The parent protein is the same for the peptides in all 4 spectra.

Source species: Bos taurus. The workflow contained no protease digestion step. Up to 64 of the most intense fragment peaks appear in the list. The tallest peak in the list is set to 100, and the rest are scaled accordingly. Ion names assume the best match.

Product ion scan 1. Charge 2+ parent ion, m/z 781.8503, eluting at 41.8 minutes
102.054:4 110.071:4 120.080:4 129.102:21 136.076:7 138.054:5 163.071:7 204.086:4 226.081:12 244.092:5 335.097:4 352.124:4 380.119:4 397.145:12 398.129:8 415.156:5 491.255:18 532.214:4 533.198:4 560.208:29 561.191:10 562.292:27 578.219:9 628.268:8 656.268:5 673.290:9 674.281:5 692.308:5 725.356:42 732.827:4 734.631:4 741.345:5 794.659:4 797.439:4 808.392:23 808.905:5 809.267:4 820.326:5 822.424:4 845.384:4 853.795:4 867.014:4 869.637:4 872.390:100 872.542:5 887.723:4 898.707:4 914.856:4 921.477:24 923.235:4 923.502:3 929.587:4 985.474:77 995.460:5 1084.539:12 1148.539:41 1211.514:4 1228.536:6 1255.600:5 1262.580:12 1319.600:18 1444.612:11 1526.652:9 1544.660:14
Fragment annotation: 163.071 [y2 +SG]; 491.255 [y5 +RAT]; 562.292 [y6 +A]; 725.356 [y7 +Y]; 872.390 [y8 +M[Oxidation]]; 985.474 [y9 +I]; 1148.539 [y10 +Y]; 1262.580 [y11 +N]; 1319.600 [y12 +G]; 244.092 [b2 +EN]; 415.156 [b4 +GN]; 578.219 [b5 +Y]; 1228.536 [b10]; 808.392 [y8-CH4SO]; 921.477 [y9-CH4SO]; 1084.539 [y10-CH4SO]; 1255.600 [y12-CH4SO]; 226.081 [b2-H2O]; 397.145 [b4-H2O]; 398.129 [b4-NH3]; 560.208 [b5-H2O]; 561.191 [b5-NH3]; 673.290 [b6-H2O]; 674.281 [b6-NH3]; 820.326 [b7-H2O]; 1211.514 [b10-NH3]; 692.308 [b12-NH3 2+]; 102.054 [a1]; 136.076 [immonium Y]
Ranking: {"ENGNYIM[Oxidation]YARATSG": "high"}

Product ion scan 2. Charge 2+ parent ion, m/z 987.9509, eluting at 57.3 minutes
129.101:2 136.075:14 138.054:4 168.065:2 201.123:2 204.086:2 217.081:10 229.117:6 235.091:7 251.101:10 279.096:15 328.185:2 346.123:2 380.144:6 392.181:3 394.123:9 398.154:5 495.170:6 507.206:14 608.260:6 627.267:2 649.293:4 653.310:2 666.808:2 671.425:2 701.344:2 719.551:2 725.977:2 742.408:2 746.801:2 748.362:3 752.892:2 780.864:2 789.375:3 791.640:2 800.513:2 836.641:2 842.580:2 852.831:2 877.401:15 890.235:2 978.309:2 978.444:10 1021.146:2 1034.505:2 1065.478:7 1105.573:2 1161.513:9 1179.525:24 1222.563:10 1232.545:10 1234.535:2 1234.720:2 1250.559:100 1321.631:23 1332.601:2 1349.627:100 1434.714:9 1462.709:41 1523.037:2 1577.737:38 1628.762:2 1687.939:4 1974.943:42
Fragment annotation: 235.091 [y2 +DT]; 398.154 [y3 +Y]; 217.081 [b2 +SE]; 346.123 [b3 +E]; 649.293 [b5 +FR]; 748.362 [b6 +V]; 877.401 [b7 +E]; 978.444 [b8 +T]; 1065.478 [b9 +S]; 1179.525 [b10 +N]; 1250.559 [b11 +A]; 1349.627 [b12 +V]; 1462.709 [b13 +L]; 1577.737 [b14 +D]; 789.375 [b14 2+]; 380.144 [y3-H2O]; 495.170 [y4-H2O]; 608.260 [y5-H2O]; 1161.513 [b10-H2O]; 1232.545 [b11-H2O]; 1332.601 [b12-NH3]; 666.808 [b12-NH3 2+]; 780.864 [b14-NH3 2+]; 1222.563 [a11]; 1321.631 [a12]; 1434.714 [a13]; 201.123 [int VE-CO]; 229.117 [int VE]; 251.101 [int DY-CO]; 279.096 [int DY]; 328.185 [int VLD]; 392.181 [int LDY]; 394.123 [int DYD]; 507.206 [int LDYD]; 136.075 [immonium Y]
Ranking: {"SEEFRVETSNAVLDYDT": "high"}

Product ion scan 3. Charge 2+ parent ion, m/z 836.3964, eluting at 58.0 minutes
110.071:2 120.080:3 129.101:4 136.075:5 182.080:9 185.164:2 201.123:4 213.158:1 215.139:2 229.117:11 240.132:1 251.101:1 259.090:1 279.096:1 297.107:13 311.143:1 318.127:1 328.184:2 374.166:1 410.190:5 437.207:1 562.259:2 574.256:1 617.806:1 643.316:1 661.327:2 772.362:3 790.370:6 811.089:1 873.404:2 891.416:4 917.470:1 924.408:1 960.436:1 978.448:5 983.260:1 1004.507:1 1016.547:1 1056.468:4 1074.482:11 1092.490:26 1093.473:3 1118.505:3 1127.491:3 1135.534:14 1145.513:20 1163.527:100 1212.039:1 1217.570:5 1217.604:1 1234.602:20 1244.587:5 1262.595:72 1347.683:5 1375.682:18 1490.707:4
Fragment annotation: 182.080 [y1 +Y]; 297.107 [y2 +D]; 410.190 [y3 +L]; 259.090 [b2 +EE]; 562.259 [b4 +FR]; 661.327 [b5 +V]; 790.370 [b6 +E]; 891.416 [b7 +T]; 978.448 [b8 +S]; 1092.490 [b9 +N]; 1163.527 [b10 +A]; 1262.595 [b11 +V]; 1375.682 [b12 +L]; 1490.707 [b13 +D]; 279.096 [y2-H2O]; 643.316 [b5-H2O]; 772.362 [b6-H2O]; 873.404 [b7-H2O]; 437.207 [b7-H2O 2+]; 960.436 [b8-H2O]; 1074.482 [b9-H2O]; 1145.513 [b10-H2O]; 1244.587 [b11-H2O]; 1135.534 [a10]; 1234.602 [a11]; 1347.683 [a12]; 185.164 [int VL-CO]; 201.123 [int VE-CO]; 213.158 [int VL]; 229.117 [int VE]; 318.127 [int ETS]; 328.184 [int VLD]; 374.166 [int TSNA]; 120.080 [immonium F]; 136.075 [immonium Y]
Ranking: {"EEFRVETSNAVLDY": "high"}

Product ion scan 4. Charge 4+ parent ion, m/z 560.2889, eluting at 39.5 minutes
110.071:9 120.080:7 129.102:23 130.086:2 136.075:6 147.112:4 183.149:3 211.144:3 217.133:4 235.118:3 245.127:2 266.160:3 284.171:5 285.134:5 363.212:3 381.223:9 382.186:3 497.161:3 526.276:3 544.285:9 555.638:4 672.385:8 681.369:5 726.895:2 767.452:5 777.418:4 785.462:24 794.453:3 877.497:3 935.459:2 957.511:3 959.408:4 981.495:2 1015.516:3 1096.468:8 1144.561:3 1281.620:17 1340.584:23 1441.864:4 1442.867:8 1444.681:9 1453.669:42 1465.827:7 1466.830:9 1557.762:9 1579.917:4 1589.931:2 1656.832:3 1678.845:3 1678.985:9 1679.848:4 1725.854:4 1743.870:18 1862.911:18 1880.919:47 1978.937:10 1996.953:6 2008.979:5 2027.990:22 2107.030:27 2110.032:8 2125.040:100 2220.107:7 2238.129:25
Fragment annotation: 147.112 [y1 +K]; 284.171 [y2 +H]; 381.223 [y3 +P]; 544.285 [y4 +Y]; 672.385 [y5 +K]; 785.462 [y6 +I]; 1015.516 [y8 +DD]; 1144.561 [y9 +E]; 1281.620 [y10 +H]; 1444.681 [y11 +Y]; 1557.762 [y12 +I]; 1656.832 [y13 +V]; 1743.870 [y14 +S]; 1880.919 [y15 +H]; 2027.990 [y16 +F]; 2125.040 [y17 +P]; 211.144 [b2 +LP]; 681.369 [b6]; 794.453 [b7 +I]; 957.511 [b8 +Y]; 1453.669 [b12]; 129.102 [y1-H2O]; 130.086 [y1-NH3]; 266.160 [y2-H2O]; 363.212 [y3-H2O]; 526.276 [y4-H2O]; 1725.854 [y14-H2O]; 1862.911 [y15-H2O]; 2107.030 [y17-H2O]; 183.149 [a2]; 2238.129 [precursor]; 217.133 [int PF-CO]; 235.118 [int PH]; 245.127 [int PF]; 285.134 [int FH]; 382.186 [int PFH]; 497.161 [int HEDD]; 110.071 [immonium H]; 120.080 [immonium F]; 136.075 [immonium Y]
Ranking: {"LPFHSVIYHEDDIKYPHK": "high"}

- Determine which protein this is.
  Disintegrin and metalloproteinase domain-containing protein 10 (ADAM10, Q10741).

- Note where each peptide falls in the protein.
  SEEFRVETSNAVLDYDT (83-99), EEFRVETSNAVLDY (84-97), LPFHSVIYHEDDIKYPHK (149-166), ENGNYIMYARATSG (411-424).

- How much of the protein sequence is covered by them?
  Sequence coverage is 7% (49 of 748 residues).